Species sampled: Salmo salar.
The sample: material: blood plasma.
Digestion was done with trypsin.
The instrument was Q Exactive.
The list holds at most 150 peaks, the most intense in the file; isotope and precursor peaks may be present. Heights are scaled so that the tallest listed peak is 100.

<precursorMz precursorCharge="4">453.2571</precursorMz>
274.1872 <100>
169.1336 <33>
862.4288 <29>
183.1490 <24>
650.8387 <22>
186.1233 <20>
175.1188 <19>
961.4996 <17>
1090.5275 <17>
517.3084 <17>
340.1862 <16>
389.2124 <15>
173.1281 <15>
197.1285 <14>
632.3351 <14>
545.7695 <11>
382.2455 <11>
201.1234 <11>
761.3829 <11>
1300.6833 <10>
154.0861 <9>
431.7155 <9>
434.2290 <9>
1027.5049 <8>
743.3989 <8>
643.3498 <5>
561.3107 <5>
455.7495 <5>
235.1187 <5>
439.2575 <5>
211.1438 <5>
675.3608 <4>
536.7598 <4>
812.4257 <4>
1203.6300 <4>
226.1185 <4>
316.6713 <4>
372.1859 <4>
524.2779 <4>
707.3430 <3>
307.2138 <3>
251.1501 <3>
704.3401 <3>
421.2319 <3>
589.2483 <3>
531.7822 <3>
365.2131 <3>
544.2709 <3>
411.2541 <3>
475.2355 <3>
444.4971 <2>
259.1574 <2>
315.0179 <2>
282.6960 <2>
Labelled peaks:
  274.1872 y2
  169.1336 int PV-CO
  862.4288 y7
  183.1490 int PI-CO
  650.8387 y11^2+
  186.1233 int GK
  175.1188 y1
  961.4996 y8
  1090.5275 y9
  517.3084 y4
  340.1862 int PIE
  389.2124 y3
  173.1281 int VT-CO
  197.1285 int PV
  632.3351 y5
  545.7695 y9^2+
  382.2455 b4
  201.1234 int VT
  761.3829 y6
  1300.6833 y11
  431.7155 y7^2+
  434.2290 y11^3+
  743.3989 y13^2+
  561.3107 y15^3+
  439.2575 int PIEV
  211.1438 int PI
  536.7598 y9-H2O^2+
  1203.6300 y10
  316.6713 y5^2+
  372.1859 y3-NH3
  307.2138 b3-H2O
  421.2319 y15^4+
  365.2131 b4-NH3
  259.1574 y4^2+
Candidate: KPVGKPIEVTEDKDVR
Estimated probability: 99%
Next best: none
Mods: none; Elemental formula: C79H136N22O26; Intensity explained: 86%; Bonds covered: 14 of 15; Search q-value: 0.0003; Species: Salmo salar; Residues the ladder does not order: P2-V3